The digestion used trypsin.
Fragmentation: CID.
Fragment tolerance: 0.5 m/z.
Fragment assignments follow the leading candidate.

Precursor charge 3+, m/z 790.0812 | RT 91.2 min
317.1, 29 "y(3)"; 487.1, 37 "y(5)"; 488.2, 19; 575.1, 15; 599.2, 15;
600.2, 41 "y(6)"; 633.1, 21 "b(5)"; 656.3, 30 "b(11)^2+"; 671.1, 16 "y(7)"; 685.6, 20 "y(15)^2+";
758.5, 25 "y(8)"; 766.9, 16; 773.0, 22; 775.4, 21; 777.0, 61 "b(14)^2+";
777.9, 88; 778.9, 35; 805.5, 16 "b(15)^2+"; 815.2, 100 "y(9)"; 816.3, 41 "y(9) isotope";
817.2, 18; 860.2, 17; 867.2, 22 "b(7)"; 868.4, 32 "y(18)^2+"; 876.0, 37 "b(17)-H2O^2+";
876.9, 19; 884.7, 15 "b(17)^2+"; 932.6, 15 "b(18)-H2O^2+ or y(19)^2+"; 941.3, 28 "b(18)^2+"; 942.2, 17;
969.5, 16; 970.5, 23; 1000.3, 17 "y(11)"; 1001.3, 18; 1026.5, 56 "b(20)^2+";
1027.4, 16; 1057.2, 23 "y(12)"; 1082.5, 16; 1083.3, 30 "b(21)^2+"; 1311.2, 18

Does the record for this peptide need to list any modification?
No, nothing to report.

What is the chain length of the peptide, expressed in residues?
23 residues in total.

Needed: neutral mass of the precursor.
Result 2367.222 Da; calc: (m/z − 1.00728) × 3.

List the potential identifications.
1. LYQVEYAMEAIGNAGSAIGILGK, probability 99%

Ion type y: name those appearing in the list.
y3, y5, y6, y7, y8, y9, y11, y12, y15 and y18.